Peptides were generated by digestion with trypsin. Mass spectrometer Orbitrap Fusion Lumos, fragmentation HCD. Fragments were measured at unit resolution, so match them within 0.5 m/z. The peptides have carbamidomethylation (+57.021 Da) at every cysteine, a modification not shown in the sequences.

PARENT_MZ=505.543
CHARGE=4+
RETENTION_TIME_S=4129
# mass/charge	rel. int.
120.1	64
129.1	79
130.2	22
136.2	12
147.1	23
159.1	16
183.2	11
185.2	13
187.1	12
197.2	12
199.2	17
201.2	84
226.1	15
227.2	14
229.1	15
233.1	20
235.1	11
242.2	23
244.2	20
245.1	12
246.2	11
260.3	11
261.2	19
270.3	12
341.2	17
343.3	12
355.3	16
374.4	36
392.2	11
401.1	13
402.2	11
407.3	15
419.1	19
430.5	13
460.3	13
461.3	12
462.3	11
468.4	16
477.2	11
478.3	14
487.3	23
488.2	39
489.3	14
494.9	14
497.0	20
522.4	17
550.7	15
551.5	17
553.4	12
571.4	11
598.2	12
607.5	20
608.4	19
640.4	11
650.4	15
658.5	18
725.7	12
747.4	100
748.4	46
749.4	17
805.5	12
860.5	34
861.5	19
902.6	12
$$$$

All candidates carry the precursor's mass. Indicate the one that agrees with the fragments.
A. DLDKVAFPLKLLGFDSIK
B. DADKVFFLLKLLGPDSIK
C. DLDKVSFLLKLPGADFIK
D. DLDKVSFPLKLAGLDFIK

C.

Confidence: 99%
Peak labels:
120.1 → immonium F
129.1 → y1-H2O
147.1 → y1
201.2 → a2
229.1 → b2
242.2 → y2-H2O
260.3 → y2
374.4 → y7++
407.3 → y3
494.9 → y9++
522.4 → y4
551.5 → y10++
571.4 → b5
640.4 → b6-H2O
650.4 → y6
747.4 → y7
748.4 → y7 isotope
805.5 → b7
860.5 → y8
861.5 → y8 isotope